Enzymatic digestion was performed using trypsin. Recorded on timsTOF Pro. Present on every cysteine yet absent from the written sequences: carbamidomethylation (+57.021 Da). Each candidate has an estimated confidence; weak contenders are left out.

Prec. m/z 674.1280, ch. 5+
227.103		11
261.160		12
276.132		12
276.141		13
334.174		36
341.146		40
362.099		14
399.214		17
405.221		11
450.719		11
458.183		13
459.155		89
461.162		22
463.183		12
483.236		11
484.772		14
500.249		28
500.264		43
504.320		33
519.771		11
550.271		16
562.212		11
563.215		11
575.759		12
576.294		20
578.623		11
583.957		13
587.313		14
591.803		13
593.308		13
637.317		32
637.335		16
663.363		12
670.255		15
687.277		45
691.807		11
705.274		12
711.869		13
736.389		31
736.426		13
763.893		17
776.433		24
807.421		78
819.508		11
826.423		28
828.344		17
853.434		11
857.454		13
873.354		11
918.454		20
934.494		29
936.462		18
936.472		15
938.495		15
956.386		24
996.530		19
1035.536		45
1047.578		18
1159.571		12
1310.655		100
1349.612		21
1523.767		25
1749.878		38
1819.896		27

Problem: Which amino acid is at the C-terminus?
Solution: R, that is, arginine.

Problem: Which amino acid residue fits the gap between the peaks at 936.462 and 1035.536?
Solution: The gap comes to 99.074. The residue that fits is valine (V), residue mass 99.068.

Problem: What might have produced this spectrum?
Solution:
1. GYIANLGHGLYPDMDPENVGAFVEAVHTHSR | 0.99

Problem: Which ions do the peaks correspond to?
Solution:
227.103,internal PE
276.132,internal GAF
334.174,b3
341.146,internal PEN
362.099,internal DMD
399.214,y3
405.221,b4
459.155,internal PDMD
483.236,y4-NH3
500.264,y4
583.957,y16^3+
591.803,y10^2+
637.317,y5
736.389,y6
807.421,y7
826.423,b8
918.454,y8-H2O
936.462,y8
996.530,b10
1035.536,y9
1159.571,b11
1310.655,y12
1523.767,y14
1749.878,y16